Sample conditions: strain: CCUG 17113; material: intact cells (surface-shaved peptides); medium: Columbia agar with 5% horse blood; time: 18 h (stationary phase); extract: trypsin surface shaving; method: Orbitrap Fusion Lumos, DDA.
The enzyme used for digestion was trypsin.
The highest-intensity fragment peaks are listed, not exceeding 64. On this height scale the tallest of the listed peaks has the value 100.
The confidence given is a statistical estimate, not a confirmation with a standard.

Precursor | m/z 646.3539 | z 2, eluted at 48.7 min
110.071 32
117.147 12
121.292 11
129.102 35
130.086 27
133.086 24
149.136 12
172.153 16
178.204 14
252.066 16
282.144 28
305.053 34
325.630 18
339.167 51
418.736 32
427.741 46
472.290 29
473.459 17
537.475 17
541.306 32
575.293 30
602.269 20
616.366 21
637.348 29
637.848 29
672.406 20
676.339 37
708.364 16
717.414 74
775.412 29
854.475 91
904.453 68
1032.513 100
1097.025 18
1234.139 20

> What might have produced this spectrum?
[-17.0265]-QVAGVHTVEQIK
Estimated probability: 0.99

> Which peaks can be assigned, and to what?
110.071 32 immonium H
117.147 12 ?
121.292 11 ?
129.102 35 y1-H2O
130.086 27 y1-NH3
133.086 24 ?
149.136 12 ?
172.153 16 ?
178.204 14 ?
252.066 16 ?
282.144 28 b3
305.053 34 ?
325.630 18 ?
339.167 51 b4
418.736 32 y7-H2O^2
427.741 46 y7^2
472.290 29 ?
473.459 17 ?
537.475 17 ?
541.306 32 y10^2
575.293 30 b6
602.269 20 ?
616.366 21 y5
637.348 29 precursor-H2O^2
637.848 29 precursor-NH3^2
672.406 20 ?
676.339 37 b7
708.364 16 ?
717.414 74 y6
775.412 29 b8
854.475 91 y7
904.453 68 b9
1032.513 100 b10
1097.025 18 ?
1234.139 20 ?

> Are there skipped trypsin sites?
The peptide contains none.

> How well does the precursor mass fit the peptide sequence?
The m/z should be 646.3539 in theory, so the error is 0.0 ppm.

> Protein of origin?
Thioredoxin (trx, A0A2U3S1F3), residues 86 to 97.

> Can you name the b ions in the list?
b3, b4, b6, b7, b8, b9 and b10.